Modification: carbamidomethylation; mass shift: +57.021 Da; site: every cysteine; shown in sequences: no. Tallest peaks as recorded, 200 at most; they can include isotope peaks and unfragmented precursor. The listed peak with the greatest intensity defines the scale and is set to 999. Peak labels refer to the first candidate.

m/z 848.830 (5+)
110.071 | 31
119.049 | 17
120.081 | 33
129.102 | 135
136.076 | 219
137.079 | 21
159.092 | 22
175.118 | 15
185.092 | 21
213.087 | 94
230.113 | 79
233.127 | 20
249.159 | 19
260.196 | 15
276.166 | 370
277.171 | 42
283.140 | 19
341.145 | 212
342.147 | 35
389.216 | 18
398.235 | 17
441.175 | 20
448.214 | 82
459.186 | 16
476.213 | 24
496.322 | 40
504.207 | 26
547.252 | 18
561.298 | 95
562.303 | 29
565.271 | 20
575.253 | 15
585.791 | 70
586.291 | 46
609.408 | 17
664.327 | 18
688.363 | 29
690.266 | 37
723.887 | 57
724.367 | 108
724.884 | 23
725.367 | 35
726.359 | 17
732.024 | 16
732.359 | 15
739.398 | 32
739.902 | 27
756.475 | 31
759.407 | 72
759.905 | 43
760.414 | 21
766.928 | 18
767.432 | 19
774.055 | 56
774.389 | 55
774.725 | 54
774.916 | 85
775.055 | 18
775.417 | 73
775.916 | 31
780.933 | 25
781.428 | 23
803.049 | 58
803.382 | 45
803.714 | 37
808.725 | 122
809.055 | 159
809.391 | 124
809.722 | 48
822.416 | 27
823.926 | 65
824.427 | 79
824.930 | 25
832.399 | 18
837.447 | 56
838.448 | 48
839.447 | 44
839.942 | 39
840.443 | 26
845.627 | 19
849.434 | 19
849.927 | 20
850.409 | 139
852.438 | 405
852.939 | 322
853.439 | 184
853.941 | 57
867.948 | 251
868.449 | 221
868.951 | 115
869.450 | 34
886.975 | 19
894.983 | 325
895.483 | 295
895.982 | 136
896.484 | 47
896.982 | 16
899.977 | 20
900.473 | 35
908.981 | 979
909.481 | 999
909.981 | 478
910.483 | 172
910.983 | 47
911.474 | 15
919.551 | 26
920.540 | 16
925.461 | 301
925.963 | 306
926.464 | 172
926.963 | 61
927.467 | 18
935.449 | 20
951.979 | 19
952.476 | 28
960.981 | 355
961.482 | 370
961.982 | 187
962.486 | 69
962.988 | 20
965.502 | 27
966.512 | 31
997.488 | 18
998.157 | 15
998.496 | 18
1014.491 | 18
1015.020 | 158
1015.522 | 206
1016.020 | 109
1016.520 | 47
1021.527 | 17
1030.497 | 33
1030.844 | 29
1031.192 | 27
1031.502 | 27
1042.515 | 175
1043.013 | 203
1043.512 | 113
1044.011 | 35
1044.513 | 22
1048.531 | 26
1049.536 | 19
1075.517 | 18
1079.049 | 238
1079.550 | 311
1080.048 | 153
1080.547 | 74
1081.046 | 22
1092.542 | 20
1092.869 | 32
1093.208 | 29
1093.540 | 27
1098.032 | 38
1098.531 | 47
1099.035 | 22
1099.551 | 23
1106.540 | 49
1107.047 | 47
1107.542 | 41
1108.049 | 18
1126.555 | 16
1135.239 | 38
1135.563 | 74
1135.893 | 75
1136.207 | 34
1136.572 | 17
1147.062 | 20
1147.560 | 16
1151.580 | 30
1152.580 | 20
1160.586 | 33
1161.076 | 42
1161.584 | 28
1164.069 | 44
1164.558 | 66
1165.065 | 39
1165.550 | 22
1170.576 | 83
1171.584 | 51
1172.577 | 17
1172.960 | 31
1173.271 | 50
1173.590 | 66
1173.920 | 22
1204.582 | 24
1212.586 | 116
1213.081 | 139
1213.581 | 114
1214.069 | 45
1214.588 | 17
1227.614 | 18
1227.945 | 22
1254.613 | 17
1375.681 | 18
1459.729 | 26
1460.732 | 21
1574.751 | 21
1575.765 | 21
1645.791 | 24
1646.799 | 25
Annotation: 175.118 -> y1 +R | 276.166 -> y2 +T | 448.214 -> y4 +GD | 561.298 -> y5 +I | 724.367 -> y6 +Y | 837.447 -> y7 +L | 965.502 -> y8 +Q | 1151.580 -> y9 +W | 739.398 -> y12^2+ +ARV | 774.916 -> y13^2+ +A | 867.948 -> y15^2+ +GE | 925.461 -> y16^2+ +D | 960.981 -> y17^2+ +A | 1042.515 -> y18^2+ +Y | 1212.586 -> y21^2+ +PDQ | 808.725 -> y21^3+ | 1126.555 -> y31^3+ | 688.363 -> b12^2+ | 723.887 -> b13^2+ +A | 759.407 -> b14^2+ +A | 823.926 -> b15^2+ +E | 852.438 -> b16^2+ +G | 908.981 -> b17^2+ +L | 1015.020 -> b19^2+ +PD | 1079.049 -> b20^2+ +Q | 1160.586 -> b21^2+ +Y | 774.055 -> b21^3+ | 997.488 -> b28^3+ | 1092.542 -> b30^3+ +VW | 951.979 -> y17-18^2+ | 952.476 -> y17-17^2+ | 1098.032 -> y19-17^2+ | 899.977 -> b17-18^2+ | 900.473 -> b17-17^2+ | 185.092 -> int PD-28 | 213.087 -> int PD | 341.145 -> int PDQ | 504.207 -> int PDQY | 136.076 -> immonium Y | 159.092 -> immonium W | 137.079 -> immonium Y isotope | 277.171 -> y2 isotope | 342.147 -> int PDQ isotope | 562.303 -> y5 isotope | 725.367 -> y6 isotope | 739.902 -> y12^2+ isotope | 759.905 -> b14^2+ isotope | 774.389 -> b21^3+ isotope | 774.725 -> b21^3+ 2nd isotope | 775.055 -> b21^3+ 3rd isotope | 775.417 -> y13^2+ isotope | 775.916 -> y13^2+ 2nd isotope | 809.055 -> y21^3+ isotope | 809.391 -> y21^3+ 2nd isotope | 809.722 -> y21^3+ 3rd isotope | 824.427 -> b15^2+ isotope | 824.930 -> b15^2+ 2nd isotope | 838.448 -> y7 isotope | 839.447 -> y7 2nd isotope | 840.443 -> y7 3rd isotope | 852.939 -> b16^2+ isotope | 853.439 -> b16^2+ 2nd isotope | 853.941 -> b16^2+ 3rd isotope | 868.449 -> y15^2+ isotope | 868.951 -> y15^2+ 2nd isotope | 869.450 -> y15^2+ 3rd isotope | 909.481 -> b17^2+ isotope | 909.981 -> b17^2+ 2nd isotope | 910.483 -> b17^2+ 3rd isotope | 925.963 -> y16^2+ isotope | 926.464 -> y16^2+ 2nd isotope | 926.963 -> y16^2+ 3rd isotope | 961.482 -> y17^2+ isotope | 961.982 -> y17^2+ 2nd isotope | 962.486 -> y17^2+ 3rd isotope | 966.512 -> y8 isotope | 1015.522 -> b19^2+ isotope | 1016.020 -> b19^2+ 2nd isotope | 1016.520 -> b19^2+ 3rd isotope | 1043.013 -> y18^2+ isotope | 1043.512 -> y18^2+ 2nd isotope | 1044.011 -> y18^2+ 3rd isotope | 1079.550 -> b20^2+ isotope | 1080.048 -> b20^2+ 2nd isotope | 1080.547 -> b20^2+ 3rd isotope | 1092.869 -> b30^3+ isotope | 1093.208 -> b30^3+ 2nd isotope | 1093.540 -> b30^3+ 3rd isotope | 1098.531 -> y19-17^2+ isotope | 1099.035 -> y19-17^2+ 2nd isotope | 1152.580 -> y9 isotope | 1213.081 -> y21^2+ isotope | 1213.581 -> y21^2+ 2nd isotope
Rank 1: [Acetyl]-VDSVYRTRSLGVAAEGLPDQYADGEAARVWQLYIGDTR - 0.99
Calculated monoisotopic mass: 4239.0985 Da | Cleavages seen: 23 of 37 | Protein's organism: Homo sapiens | Neutral mass: 4239.114 Da | Order taken from the database: V1-T7, R8-V12, P18-D19, G24-E25, A27-R28, G35-D36

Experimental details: Sample: Homo sapiens. Proteins were subjected to digestion with trypsin. Fragmentation technique: HCD.